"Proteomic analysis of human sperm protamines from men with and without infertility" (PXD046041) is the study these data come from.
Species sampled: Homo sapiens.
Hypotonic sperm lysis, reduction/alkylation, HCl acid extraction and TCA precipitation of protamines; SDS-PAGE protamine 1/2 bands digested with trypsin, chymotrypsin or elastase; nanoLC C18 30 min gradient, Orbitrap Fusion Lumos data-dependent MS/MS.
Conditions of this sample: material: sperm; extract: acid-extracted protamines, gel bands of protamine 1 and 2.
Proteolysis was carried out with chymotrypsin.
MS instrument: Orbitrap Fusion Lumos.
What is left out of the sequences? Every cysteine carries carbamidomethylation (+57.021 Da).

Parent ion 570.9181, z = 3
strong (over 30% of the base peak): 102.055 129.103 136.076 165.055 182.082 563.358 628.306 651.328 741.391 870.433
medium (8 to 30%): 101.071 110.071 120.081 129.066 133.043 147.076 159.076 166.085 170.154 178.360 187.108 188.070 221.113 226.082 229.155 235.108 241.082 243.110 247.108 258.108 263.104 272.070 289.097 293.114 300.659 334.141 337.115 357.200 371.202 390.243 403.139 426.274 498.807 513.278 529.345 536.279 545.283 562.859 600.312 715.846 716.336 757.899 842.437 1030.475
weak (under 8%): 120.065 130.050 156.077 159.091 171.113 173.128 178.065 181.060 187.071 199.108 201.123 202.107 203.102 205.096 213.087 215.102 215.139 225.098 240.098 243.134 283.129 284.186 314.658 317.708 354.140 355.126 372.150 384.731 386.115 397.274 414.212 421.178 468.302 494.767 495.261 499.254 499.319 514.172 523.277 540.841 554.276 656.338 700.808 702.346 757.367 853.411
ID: DVRQEIECQNQEY
Match confidence: near certain, 99%
Theoretical neutral mass: 1709.7315 Da
Mass error: +0.6 ppm
Matched intensity: 42%
Backbone bonds with an ion: 9 of 12
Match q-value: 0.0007
Protein match: Keratin, type I cytoskeletal 9 (KRT9, P35527)
Location: 425-437
What each peak is:
182.08: y1+
215.10: b2+
371.20: b3+
499.25: b4+
628.31: b5+
314.66: b5++
741.39: b6+
870.43: b7+
1030.48: b8+
700.81: b11++
293.11: y2-H2O+
421.18: y3-H2O+
853.41: b7-NH3+
187.11: a2+
600.31: a5+
842.44: a7+
354.14: internal-NQE-H2O
372.15: internal-NQE
403.14: internal-CQN
414.21: internal-RQE
513.28: internal-VRQE
101.07: immonium Q
102.06: immonium E
133.04: immonium C(cam)
136.08: immonium Y